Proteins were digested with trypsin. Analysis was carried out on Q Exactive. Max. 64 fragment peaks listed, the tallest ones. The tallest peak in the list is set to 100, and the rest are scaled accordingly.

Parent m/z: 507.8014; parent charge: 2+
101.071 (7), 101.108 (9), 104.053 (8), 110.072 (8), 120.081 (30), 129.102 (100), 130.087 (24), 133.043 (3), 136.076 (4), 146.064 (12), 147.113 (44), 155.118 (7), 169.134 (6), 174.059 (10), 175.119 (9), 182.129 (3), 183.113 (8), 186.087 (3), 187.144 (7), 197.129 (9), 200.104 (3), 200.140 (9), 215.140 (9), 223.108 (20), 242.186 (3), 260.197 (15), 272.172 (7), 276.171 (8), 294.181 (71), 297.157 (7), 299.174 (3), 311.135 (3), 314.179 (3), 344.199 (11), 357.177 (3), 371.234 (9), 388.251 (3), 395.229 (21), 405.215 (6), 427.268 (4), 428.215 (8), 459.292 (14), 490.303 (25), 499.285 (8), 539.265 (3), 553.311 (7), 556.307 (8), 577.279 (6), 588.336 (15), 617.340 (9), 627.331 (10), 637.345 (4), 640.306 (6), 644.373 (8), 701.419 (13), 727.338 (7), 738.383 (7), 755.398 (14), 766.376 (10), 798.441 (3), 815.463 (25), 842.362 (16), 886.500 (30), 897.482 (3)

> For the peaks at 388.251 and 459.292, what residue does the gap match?
The gap is 71.041, which matches alanine (A), residue mass 71.037.

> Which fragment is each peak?
147.113 -> y1 +K, 260.197 -> y2 +L, 388.251 -> y3 +Q, 459.292 -> y4 +A, 588.336 -> y5 +E, 701.419 -> y6 +I, 815.463 -> y7 +N, 886.500 -> y8 +A, 200.140 -> b2 +KA, 314.179 -> b3 +N, 427.268 -> b4 +I, 556.307 -> b5 +E, 755.398 -> b7 +AQ, 129.102 -> y1-18, 130.087 -> y1-17, 242.186 -> y2-18, 371.234 -> y3-17, 798.441 -> y7-17, 182.129 -> b2-18, 183.113 -> b2-17, 297.157 -> b3-17, 738.383 -> b7-17, 101.108 -> a1, 499.285 -> precursor-17^2+, 357.177 -> internal NIE, 428.215 -> internal ANIE, 101.071 -> Imm-Q

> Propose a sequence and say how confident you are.
- KANIEAQLK	99%

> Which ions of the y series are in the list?
y1, y2, y3, y4, y5, y6, y7 and y8.

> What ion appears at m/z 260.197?
The signal at m/z 260.197 is annotated y2: the last 2 residues (LK), charge 1+.

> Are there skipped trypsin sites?
The enzyme failed to cut after K1, giving a count of 1.